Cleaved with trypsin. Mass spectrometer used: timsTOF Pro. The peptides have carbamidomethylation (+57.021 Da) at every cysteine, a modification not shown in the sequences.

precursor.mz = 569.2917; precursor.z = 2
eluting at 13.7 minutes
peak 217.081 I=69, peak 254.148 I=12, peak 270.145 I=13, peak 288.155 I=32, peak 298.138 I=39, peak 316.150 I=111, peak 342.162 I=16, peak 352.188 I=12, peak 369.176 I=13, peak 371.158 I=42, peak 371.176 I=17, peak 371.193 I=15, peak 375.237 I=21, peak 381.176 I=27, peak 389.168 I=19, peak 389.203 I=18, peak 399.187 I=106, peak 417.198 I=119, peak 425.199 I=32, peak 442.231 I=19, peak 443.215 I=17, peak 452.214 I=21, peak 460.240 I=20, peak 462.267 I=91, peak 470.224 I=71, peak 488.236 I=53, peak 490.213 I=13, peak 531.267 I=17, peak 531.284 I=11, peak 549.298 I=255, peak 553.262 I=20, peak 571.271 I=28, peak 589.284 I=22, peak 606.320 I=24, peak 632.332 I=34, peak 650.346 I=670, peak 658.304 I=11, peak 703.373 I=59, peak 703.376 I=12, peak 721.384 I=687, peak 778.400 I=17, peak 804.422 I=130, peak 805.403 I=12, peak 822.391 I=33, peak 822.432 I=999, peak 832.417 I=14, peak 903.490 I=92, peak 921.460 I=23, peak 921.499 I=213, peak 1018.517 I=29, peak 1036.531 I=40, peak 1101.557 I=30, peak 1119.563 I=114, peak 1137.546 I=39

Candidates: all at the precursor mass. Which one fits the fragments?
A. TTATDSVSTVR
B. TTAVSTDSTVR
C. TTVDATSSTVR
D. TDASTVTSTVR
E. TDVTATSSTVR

Option: E; peptide: TDVTATSSTVR.

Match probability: 99%
Ion assignments:
b2: 217.081
a3: 288.155
b3-18: 298.138
b3: 316.150
y7-18^2+: 352.188
y3: 375.237
a4: 389.203
b4-18: 399.187
b4: 417.198
a5: 460.240
y4: 462.267
b5-18: 470.224
b5: 488.236
y5-18: 531.284
y5: 549.298
b6-18: 571.271
b6: 589.284
y6-18: 632.332
y6: 650.346
b7-18: 658.304
y7-18: 703.373
y7: 721.384
y8-18: 804.422
y8-17: 805.403
y8: 822.432
y9-18: 903.490
y9: 921.499
y10-18: 1018.517
y10: 1036.531